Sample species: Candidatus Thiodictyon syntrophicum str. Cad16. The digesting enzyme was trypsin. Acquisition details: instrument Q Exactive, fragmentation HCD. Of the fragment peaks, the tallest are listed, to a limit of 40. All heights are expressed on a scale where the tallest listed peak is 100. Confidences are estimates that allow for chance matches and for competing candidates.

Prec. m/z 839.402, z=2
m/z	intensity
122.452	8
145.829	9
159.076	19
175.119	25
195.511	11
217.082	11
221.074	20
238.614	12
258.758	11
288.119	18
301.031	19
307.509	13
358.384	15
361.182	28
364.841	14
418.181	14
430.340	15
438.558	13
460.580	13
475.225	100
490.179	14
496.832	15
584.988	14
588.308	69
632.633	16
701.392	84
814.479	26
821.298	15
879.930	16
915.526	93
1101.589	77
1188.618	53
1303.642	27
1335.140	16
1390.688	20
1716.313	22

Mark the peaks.
175.119 (y1), 361.182 (y3), 475.225 (y4), 588.308 (y5), 701.392 (y6), 814.479 (y7), 915.526 (y8), 1101.589 (y10), 1188.618 (y11), 1303.642 (y12), 1390.688 (y13), 159.076 (b2), 288.119 (b3), 490.179 (b5), 217.082 (ES internal)

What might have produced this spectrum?
TGESDSGETLLINGER
Confidence: very high, 99%